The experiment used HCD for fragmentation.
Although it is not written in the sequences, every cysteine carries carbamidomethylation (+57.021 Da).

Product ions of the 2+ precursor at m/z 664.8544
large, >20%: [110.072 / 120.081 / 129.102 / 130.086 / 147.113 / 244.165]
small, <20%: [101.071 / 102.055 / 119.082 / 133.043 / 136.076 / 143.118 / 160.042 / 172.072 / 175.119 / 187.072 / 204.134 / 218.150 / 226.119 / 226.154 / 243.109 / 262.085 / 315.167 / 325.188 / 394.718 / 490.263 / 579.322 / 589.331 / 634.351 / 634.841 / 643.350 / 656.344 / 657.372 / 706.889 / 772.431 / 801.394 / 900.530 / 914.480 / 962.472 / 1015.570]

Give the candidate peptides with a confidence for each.
- (+43.01)-QAADKAACLLPK	99%

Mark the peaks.
y1 (147.113) | y2 (244.165) | y7 (772.431) | y8 (900.530) | y9 (1015.570) | y11 2+ (579.322) | b1 (172.072) | b2 (243.109) | y1-H2O (129.102) | y1-NH3 (130.086) | y2-H2O (226.154) | parent-NH3 2+ (656.344) | internal-ADK (315.167) | Q immonium (101.071) | C(cam) immonium (133.043)

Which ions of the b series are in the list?
b1 and b2.